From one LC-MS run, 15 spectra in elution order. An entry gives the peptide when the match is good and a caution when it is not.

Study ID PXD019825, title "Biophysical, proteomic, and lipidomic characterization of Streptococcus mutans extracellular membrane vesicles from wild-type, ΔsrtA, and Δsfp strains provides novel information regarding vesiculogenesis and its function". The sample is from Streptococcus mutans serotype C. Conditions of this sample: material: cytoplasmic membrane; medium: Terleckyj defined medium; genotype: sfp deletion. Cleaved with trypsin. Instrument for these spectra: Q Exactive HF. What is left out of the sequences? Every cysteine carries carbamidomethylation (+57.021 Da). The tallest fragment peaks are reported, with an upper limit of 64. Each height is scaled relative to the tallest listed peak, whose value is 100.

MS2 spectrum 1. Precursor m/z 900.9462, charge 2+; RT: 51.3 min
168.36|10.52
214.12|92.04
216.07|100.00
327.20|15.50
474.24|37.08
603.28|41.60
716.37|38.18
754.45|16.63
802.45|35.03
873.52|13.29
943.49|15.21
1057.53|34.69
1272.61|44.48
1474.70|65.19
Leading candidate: VNISDSQNNILEQGNR
Confidence: 99%
Protein's organism: Streptococcus mutans
Fragment matches:
mz,ion
214.12,b2
327.20,b3
474.24,y4
603.28,y5
716.37,y6
943.49,y8
1057.53,y9
1272.61,y11
1474.70,y13

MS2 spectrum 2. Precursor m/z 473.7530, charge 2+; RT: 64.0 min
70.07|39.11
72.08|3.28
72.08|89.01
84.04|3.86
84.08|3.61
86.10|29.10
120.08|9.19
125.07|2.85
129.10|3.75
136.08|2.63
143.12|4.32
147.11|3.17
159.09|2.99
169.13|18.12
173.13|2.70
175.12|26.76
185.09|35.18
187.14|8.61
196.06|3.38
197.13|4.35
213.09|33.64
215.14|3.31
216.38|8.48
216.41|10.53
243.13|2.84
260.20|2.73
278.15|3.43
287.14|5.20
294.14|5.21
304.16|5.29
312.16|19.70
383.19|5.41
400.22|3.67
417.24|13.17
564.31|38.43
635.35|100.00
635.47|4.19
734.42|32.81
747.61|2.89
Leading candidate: DPVAFLER
Confidence: 99%
Protein's organism: Streptococcus mutans
Fragment matches:
mz,ion
70.07,imm(P)
72.08,imm(V)
84.04,imm(E-H2O)
86.10,imm(L/I)
120.08,imm(F)
169.13,internal PV-CO
175.12,y1
185.09,a2
197.13,internal PV
213.09,b2
215.14,internal LE-CO
243.13,internal LE
287.14,y2-NH3
294.14,b3-H2O
304.16,y2
312.16,b3
383.19,b4
400.22,y3-NH3
417.24,y3
564.31,y4
635.35,y5
734.42,y6

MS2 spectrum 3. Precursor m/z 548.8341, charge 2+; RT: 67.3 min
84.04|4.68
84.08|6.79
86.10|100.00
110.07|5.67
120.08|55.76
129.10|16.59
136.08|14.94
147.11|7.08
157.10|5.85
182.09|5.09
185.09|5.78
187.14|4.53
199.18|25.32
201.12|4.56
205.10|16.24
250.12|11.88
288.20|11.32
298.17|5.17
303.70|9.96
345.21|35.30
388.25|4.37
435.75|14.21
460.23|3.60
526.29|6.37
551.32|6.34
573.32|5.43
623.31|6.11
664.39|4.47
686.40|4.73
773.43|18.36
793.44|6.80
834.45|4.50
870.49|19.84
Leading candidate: ILPSIIDPTK
Confidence: 99%
Protein's organism: Streptococcus mutans
Fragment matches:
mz,ion
84.08,imm(K-NH3)
86.10,imm(L/I)
129.10,y1-H2O
147.11,y1
157.10,internal PS-CO
185.09,internal PS
199.18,a2
201.12,internal SI
298.17,internal LPS
345.21,y3
435.75,y8(2+)
460.23,y4
526.29,internal PSIID
573.32,y5
686.40,y6
773.43,y7
870.49,y8

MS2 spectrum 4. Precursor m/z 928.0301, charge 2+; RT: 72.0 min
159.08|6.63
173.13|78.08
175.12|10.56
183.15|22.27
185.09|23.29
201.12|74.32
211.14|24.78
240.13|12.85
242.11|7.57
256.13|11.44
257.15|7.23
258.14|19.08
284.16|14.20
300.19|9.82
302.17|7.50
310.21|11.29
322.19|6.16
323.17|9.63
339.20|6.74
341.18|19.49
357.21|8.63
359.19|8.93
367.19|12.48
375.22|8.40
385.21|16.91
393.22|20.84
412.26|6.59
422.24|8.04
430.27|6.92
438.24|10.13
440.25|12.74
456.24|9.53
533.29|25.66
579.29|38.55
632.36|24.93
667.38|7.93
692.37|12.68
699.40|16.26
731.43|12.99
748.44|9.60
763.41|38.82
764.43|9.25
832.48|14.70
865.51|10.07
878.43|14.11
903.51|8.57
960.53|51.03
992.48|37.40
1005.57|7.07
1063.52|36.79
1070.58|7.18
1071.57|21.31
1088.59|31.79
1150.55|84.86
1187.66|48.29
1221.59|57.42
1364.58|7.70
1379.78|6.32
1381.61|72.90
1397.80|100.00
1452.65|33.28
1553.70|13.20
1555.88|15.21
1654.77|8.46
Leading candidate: TVVGTPIVQGATVVGTVEK
Confidence: 99%
Protein's organism: Streptococcus mutans
Fragment matches:
mz,ion
159.08,internal GT
173.13,a2
183.15,internal PI-CO
201.12,b2
211.14,internal PI
256.13,internal GTP
258.14,y2-H2O
300.19,b3
310.21,internal PIV
339.20,b4-H2O
357.21,b4
375.22,y3
440.25,b5-H2O
533.29,y5
632.36,y6
699.40,y14(2+)
731.43,y7
832.48,y8
903.51,y9
960.53,y10
1005.57,b11-H2O
1070.58,y11-H2O
1071.57,y11-NH3
1088.59,y11
1187.66,y12
1379.78,b15
1397.80,y14
1555.88,y16
Likely co-fragmented peptide: SITTACASANDAIGEAFR/2 at m/z 927.94, with y1 175.12, b3 302.17, y2 322.19, y3 393.22, y5 579.29, y6 692.37, y7 763.41, y8 878.43, y9 992.48, y10 1063.52, y11 1150.55, y12 1221.59, y13 1381.61, y14 1452.65, y15 1553.70

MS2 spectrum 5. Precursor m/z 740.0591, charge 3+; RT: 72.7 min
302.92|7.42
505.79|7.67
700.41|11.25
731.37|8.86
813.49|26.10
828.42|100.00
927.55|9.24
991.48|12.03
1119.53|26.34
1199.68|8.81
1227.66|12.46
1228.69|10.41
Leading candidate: RPVVTFINTAGAYPGIGAEER
Confidence: 90%
Protein's organism: Streptococcus mutans
Fragment matches:
mz,ion
505.79,b9-H2O(2+)
700.41,b6
731.37,y7
813.49,b7
828.42,y8
927.55,b8
991.48,y9
1119.53,y11
1199.68,a12
1227.66,b12

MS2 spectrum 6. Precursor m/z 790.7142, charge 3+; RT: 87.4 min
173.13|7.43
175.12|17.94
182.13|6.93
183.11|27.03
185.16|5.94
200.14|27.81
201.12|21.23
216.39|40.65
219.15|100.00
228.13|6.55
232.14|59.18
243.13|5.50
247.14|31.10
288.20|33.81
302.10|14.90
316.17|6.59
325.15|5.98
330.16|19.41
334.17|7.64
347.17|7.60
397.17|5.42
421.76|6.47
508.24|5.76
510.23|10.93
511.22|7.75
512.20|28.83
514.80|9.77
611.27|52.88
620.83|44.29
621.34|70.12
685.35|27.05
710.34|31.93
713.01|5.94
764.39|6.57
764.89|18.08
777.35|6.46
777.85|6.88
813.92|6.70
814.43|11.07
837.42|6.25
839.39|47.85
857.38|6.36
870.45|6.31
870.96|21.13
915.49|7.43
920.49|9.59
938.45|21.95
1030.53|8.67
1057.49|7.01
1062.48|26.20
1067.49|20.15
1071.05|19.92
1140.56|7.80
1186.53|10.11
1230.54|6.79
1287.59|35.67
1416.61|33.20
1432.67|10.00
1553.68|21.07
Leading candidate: FVSLELQHEGYEVEVTYDGR
Confidence: 99%
Fragment matches:
mz,ion
173.13,internal SL-CO
175.12,y1
183.11,internal SL-H2O
201.12,internal SL
219.15,a2
232.14,y2
243.13,internal LE
247.14,b2
316.17,b3-H2O
330.16,internal SLE
334.17,b3
347.17,y3
510.23,y4
611.27,y5
710.34,y6
777.35,y13(2+)
777.85,y13(2+)+i
839.39,y7
938.45,y8
1062.48,y18(2+)
1067.49,y9
1140.56,b10
1230.54,y10
1287.59,y11
1416.61,y12
1432.67,b12
1553.68,y13

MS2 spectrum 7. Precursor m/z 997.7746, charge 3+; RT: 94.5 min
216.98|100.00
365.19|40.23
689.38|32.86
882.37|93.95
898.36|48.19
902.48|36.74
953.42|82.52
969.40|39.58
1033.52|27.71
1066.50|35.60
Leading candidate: HNLPQVNVMNDDGTM[Oxidation]NELAGEFAGMDR
Confidence: 85%
Other possibilities: something unlisted [15%]
Protein's organism: Streptococcus mutans
Fragment matches:
mz,ion
365.19,b3
689.38,b6
882.37,y8
902.48,b8
953.42,y9
1033.52,b9
1066.50,y10

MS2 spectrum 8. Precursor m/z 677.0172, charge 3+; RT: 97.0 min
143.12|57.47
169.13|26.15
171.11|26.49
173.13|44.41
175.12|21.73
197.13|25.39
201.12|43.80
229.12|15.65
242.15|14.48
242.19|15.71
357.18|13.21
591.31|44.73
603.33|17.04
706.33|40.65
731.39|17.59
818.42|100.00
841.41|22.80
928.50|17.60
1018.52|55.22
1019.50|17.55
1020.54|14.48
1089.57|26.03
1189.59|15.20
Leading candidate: LLQNDQEVASISQEWLR
Confidence: 90%
Protein's organism: Streptococcus mutans
Fragment matches:
mz,ion
175.12,y1
357.18,internal QEV
603.33,y4
731.39,y5
818.42,y6
841.41,b7
1089.57,y9

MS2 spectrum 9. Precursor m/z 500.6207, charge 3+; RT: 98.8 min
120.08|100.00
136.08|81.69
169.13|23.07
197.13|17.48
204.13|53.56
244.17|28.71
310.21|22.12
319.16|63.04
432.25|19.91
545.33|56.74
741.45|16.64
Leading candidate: LGIQAFEPVLIDGK
Confidence: 90%
Protein's organism: Streptococcus mutans
Fragment matches:
mz,ion
120.08,imm(F)
169.13,internal PV-CO
197.13,internal PV
204.13,y2
310.21,internal PVL
319.16,y3
432.25,y4
545.33,y5
741.45,y7

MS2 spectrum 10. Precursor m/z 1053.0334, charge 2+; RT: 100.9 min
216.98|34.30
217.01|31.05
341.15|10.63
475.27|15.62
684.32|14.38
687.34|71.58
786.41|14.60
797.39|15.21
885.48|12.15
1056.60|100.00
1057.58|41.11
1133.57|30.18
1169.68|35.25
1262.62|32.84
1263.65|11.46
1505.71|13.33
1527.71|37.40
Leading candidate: AYNETGNWLPNETLEIIK
Confidence: 60%
Other possibilities: something unlisted [40%]
Fragment matches:
mz,ion
341.15,internal PNE
684.32,internal PNETLE
1056.60,y9
1169.68,y10

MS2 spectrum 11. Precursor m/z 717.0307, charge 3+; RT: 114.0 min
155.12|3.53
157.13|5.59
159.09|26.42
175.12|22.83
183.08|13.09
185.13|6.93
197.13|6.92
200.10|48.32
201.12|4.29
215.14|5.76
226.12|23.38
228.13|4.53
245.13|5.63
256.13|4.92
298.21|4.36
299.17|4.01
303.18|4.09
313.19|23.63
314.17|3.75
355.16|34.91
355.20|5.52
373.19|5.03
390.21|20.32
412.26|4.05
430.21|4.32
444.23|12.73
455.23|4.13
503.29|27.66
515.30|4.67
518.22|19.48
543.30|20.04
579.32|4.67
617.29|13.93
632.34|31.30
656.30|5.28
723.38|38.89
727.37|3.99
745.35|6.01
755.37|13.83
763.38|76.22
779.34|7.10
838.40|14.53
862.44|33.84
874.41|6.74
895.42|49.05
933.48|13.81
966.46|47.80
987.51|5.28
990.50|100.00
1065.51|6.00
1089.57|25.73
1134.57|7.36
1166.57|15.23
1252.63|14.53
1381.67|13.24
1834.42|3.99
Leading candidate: AQIMVPQEYVGAVMELSQR
Confidence: 99%
Protein's organism: Streptococcus mutans
Fragment matches:
mz,ion
175.12,y1
183.08,b2-NH3
197.13,internal VP
200.10,b2
201.12,internal LS
226.12,internal PQ
228.13,internal VGA
245.13,internal IM
303.18,y2
313.19,b3
373.19,y3-NH3
390.21,y3
444.23,b4
503.29,y4
515.30,a5
518.22,internal PQEY
543.30,b5
617.29,internal PQEYV
632.34,y5
755.37,y13(2+)
763.38,y6
862.44,y7
933.48,y8
990.50,y9
1089.57,y10
1252.63,y11
1381.67,y12

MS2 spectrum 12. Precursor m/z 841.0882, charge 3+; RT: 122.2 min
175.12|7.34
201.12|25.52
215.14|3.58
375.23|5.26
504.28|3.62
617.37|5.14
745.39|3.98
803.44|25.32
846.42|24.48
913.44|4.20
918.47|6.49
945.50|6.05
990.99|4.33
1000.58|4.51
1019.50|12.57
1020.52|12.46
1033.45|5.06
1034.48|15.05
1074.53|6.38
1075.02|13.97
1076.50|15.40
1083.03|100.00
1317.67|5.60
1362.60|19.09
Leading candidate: FLASHELDYIQMQVTAADEALR
Confidence: 90%
Protein's organism: Streptococcus mutans
Fragment matches:
mz,ion
175.12,y1
745.39,y7
846.42,y8
913.44,b8
945.50,y9
1076.50,b9
1317.67,b11

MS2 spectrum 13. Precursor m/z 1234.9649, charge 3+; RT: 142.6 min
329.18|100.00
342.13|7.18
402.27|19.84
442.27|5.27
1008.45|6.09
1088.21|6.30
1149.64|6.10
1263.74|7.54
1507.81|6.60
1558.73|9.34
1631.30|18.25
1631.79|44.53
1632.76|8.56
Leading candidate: TNLLPEDTISLHDIEDLNYEDIKDLLYDAALK
Confidence: 60%
Other possibilities: something unlisted [40%]
Fragment matches:
mz,ion
329.18,b3
342.13,internal PED
402.27,y4
442.27,b4
1149.64,y10
1631.30,y28(2+)
1631.79,y28(2+)+i

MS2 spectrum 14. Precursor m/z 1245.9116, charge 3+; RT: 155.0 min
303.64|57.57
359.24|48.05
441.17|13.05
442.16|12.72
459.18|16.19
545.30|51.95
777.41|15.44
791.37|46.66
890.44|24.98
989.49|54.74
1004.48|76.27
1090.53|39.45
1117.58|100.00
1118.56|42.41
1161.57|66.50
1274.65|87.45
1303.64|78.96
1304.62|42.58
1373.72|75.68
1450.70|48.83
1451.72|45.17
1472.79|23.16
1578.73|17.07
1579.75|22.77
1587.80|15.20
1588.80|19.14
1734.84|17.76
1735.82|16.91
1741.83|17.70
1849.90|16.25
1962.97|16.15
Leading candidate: SEGNAVWLDADKTSPYEMYQFWLNVMDADAIR
Confidence: 90%
Protein's organism: Streptococcus mutans
Fragment matches:
mz,ion
359.24,y3
441.17,b5-H2O
442.16,b5-NH3
459.18,b5
545.30,y5
791.37,y7
890.44,y8
1004.48,y9
1117.58,y10
1303.64,y11
1450.70,y12
1741.83,y14

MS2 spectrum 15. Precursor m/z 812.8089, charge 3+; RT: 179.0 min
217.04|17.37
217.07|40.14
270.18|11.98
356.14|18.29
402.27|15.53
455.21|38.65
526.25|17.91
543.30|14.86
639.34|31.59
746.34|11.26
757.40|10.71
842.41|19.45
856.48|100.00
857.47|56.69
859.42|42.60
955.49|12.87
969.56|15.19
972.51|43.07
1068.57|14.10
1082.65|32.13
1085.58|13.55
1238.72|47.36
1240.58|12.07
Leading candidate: QAGLNDFILILGVLLPEEVALAK
Confidence: 90%
Protein's organism: Streptococcus mutans
Fragment matches:
mz,ion
270.18,internal LGV
356.14,internal PEE
402.27,y4
455.21,internal PEEV
746.34,b7
842.41,b8-NH3
856.48,y8
859.42,b8
955.49,b9-NH3
969.56,y9
972.51,b9
1068.57,b10-NH3
1082.65,y10
1085.58,b10
1238.72,y12